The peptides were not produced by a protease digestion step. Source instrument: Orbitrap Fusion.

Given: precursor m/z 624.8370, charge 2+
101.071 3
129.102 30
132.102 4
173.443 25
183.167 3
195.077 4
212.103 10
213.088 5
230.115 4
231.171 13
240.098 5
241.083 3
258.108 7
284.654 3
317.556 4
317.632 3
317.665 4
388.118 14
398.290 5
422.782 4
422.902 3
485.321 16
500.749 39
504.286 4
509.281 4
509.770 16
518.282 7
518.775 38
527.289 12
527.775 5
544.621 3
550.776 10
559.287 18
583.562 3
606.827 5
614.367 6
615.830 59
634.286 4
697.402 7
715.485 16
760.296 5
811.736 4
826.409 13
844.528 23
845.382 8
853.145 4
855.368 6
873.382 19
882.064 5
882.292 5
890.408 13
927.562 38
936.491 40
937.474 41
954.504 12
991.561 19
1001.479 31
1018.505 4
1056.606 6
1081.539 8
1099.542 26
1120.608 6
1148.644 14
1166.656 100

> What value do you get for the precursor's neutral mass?
1247.659 Da; that is (m/z − 1.00728) times 2.

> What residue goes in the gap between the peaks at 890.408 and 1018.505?
Gap: 128.097 | Match: lysine (K) | Residue mass: 128.095

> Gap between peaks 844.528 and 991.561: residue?
The distance between the peaks is 147.033, which fits the residue mass of methionine (M) with oxidation, 147.035.

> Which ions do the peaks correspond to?
132.102 y1, 231.171 y2, 715.485 y6, 844.528 y7, 991.561 y8, 1120.608 y9, 258.108 b2, 890.408 b7, 1018.505 b8, 559.287 b9^2, 927.562 y8-CH4SO, 1056.606 y9-CH4SO, 240.098 b2-H2O, 241.083 b2-NH3, 388.118 b3-NH3, 760.296 b6-NH3, 826.409 b7-CH4SO, 873.382 b7-NH3, 954.504 b8-CH4SO, 1001.479 b8-NH3, 500.749 b8-H2O^2, 550.776 b9-NH3^2, 101.071 a1, 230.115 a2, 615.830 p-H2O^2, 398.290 int. RLK, 485.321 int. SRLK

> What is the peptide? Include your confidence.
QEM[+15.9949]ESRLKVL, 0.99

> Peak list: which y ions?
y1, y2, y6, y7, y8 and y9.

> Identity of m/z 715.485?
m/z 715.485, ion y6, the last 6 residues (SRLKVL), charge 1+.